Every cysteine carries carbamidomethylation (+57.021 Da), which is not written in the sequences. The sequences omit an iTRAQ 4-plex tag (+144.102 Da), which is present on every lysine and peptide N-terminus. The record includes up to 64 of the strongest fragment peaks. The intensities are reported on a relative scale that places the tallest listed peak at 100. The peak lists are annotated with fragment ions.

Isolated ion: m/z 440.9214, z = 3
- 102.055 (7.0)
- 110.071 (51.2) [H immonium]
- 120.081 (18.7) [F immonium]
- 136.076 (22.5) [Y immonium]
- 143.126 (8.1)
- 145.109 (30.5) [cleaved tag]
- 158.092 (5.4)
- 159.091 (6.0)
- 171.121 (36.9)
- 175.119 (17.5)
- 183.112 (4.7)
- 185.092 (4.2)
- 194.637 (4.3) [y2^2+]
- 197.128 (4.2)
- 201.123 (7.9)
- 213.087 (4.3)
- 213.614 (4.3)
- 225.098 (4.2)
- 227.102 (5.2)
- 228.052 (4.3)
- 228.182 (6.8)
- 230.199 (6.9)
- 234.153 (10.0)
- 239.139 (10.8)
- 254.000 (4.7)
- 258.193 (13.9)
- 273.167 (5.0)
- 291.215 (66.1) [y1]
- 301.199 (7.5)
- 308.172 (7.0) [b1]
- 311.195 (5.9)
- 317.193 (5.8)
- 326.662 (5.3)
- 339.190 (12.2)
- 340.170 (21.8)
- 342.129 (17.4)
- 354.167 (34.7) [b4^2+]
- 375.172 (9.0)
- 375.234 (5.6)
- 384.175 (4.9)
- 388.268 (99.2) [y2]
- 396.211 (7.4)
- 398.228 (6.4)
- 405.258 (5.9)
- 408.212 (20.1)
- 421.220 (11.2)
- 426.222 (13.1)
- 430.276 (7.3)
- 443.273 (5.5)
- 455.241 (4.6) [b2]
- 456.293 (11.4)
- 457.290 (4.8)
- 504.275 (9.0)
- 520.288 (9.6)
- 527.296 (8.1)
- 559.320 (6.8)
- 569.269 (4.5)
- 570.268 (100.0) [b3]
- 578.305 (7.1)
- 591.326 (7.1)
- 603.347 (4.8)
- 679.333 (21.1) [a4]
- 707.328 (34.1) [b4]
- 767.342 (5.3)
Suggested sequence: YFDHLIPK - 99%
Chemical formula: C59[13C]6H97N13[15N]2O14; Monoisotopic mass: 1319.7481 Da; Cleavages seen: 6 of 7; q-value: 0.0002; From protein: Beta-galactosidase-1-like protein 3 (Glb1l3, A2RSQ1)

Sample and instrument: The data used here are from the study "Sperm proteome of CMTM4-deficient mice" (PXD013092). Source species: Mus musculus. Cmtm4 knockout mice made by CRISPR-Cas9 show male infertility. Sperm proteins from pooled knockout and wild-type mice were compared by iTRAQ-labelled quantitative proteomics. The sample: material: sperm; itraq mix: Cmtm4 knockout and wild type. Protease used: trypsin. Which instrument? Q Exactive.